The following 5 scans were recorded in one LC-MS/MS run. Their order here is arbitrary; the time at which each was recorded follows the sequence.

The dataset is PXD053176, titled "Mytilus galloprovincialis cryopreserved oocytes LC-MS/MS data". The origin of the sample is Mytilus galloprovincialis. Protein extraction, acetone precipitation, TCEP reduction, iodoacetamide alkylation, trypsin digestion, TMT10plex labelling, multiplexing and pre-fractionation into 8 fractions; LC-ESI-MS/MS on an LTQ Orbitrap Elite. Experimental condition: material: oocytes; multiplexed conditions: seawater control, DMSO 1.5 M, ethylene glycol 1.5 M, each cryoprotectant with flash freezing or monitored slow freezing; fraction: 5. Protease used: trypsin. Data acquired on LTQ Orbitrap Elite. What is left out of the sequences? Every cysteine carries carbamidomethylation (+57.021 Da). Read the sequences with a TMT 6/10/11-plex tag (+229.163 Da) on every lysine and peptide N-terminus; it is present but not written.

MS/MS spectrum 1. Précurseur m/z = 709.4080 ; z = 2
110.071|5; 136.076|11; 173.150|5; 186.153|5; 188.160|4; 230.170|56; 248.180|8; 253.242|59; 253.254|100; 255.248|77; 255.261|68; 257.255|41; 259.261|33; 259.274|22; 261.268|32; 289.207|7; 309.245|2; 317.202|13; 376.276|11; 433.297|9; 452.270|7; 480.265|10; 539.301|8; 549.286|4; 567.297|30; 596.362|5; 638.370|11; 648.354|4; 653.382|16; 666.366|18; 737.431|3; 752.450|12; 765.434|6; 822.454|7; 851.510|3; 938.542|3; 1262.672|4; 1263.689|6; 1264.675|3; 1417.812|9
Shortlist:
  SYSVVGYGK 99%
Marked peaks:
m/z 376.276: y1
m/z 433.297: y2
m/z 596.362: y3
m/z 653.382: y4
m/z 752.450: y5
m/z 851.510: y6
m/z 938.542: y7
m/z 317.202: b1
m/z 480.265: b2
m/z 567.297: b3
m/z 666.366: b4
m/z 765.434: b5
m/z 822.454: b6
m/z 549.286: b3-H2O
m/z 648.354: b4-H2O
m/z 289.207: a1
m/z 452.270: a2
m/z 539.301: a3
m/z 638.370: a4
m/z 1417.812: prec
m/z 136.076: imm Y
m/z 230.170: whole tag
Retention time: 97.7 min

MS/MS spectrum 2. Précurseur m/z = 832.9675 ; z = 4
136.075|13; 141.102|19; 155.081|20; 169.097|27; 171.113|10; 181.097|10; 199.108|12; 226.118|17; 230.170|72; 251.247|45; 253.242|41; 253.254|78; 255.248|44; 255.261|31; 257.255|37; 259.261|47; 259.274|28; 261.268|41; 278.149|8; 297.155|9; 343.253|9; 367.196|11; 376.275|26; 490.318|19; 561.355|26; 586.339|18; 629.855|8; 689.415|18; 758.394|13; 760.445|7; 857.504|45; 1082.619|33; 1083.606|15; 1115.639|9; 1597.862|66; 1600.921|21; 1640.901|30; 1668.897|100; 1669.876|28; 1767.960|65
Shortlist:
  LQDGDKPAGEAGAVPTPAIPGAPAQANK 99%
Marked peaks:
m/z 376.275: y1
m/z 490.318: y2
m/z 561.355: y3
m/z 689.415: y4
m/z 760.445: y5
m/z 857.504: y6
m/z 1082.619: y9
m/z 343.253: b1
m/z 586.339: b3
m/z 758.394: b5
m/z 1115.639: b6
m/z 1597.862: b12
m/z 1668.897: b13
m/z 1767.960: b14
m/z 1640.901: a13
m/z 226.118: internal PAG
m/z 297.155: internal PAQ
m/z 367.196: internal PTPA
m/z 230.170: whole tag
Retention time: 116.4 min

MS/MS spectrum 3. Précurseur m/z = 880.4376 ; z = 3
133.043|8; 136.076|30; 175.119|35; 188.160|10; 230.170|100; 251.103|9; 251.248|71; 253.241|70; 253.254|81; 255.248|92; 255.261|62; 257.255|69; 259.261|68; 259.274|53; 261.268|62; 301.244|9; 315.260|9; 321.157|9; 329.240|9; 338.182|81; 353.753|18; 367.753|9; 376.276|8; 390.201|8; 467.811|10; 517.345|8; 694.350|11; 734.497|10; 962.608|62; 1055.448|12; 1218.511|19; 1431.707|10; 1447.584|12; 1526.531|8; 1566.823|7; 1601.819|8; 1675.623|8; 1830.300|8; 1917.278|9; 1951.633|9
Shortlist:
  KFVEVMNDYNSCQIDYR 99%
Marked peaks:
m/z 175.119: y1
m/z 338.182: y2
m/z 694.350: y5
m/z 1055.448: y8
m/z 1218.511: y9
m/z 1447.584: y11
m/z 734.497: b2
m/z 367.753: b2^2+
m/z 962.608: b4
m/z 321.157: y2-NH3
m/z 1566.823: b9-H2O
m/z 133.043: imm C(cam)
m/z 136.076: imm Y
m/z 230.170: whole tag
Retention time: 125.3 min

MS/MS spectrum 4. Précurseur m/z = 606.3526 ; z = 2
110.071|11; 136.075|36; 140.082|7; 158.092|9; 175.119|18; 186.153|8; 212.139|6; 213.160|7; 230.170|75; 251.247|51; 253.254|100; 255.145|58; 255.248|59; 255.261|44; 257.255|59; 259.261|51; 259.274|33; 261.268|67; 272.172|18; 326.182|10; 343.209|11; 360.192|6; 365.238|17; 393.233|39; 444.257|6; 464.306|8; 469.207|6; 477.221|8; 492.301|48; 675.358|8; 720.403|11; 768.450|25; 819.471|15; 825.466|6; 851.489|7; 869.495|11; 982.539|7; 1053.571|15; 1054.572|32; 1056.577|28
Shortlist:
  YVLYTAPR 99%
Marked peaks:
m/z 175.119: y1
m/z 272.172: y2
m/z 343.209: y3
m/z 444.257: y4
m/z 720.403: y6
m/z 819.471: y7
m/z 393.233: b1
m/z 492.301: b2
m/z 768.450: b4
m/z 869.495: b5
m/z 158.092: y1-NH3
m/z 255.145: y2-NH3
m/z 326.182: y3-NH3
m/z 851.489: b5-H2O
m/z 365.238: a1
m/z 464.306: a2
m/z 136.075: imm Y
m/z 230.170: whole tag
Retention time: 100.5 min

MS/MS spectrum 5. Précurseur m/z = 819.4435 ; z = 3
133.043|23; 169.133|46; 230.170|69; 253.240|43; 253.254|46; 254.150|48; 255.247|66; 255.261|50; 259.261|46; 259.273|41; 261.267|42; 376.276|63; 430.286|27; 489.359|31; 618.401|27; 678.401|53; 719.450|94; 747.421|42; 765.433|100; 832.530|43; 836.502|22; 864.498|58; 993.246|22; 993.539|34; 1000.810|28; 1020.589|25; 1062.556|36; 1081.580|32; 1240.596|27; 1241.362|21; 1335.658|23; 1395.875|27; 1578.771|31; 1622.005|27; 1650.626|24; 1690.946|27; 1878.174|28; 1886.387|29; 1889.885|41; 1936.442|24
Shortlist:
  ISFTSVESCPVGMITELK 99%
Marked peaks:
m/z 376.276: y1
m/z 489.359: y2
m/z 618.401: y3
m/z 719.450: y4
m/z 832.530: y5
m/z 1020.589: y7
m/z 430.286: b2
m/z 678.401: b4
m/z 765.433: b5
m/z 864.498: b6
m/z 993.539: b7
m/z 1240.596: b9
m/z 747.421: b5-H2O
m/z 1062.556: b8-H2O
m/z 836.502: a6
m/z 254.150: internal PVG
m/z 133.043: imm C(cam)
m/z 230.170: whole tag
Retention time: 176.3 min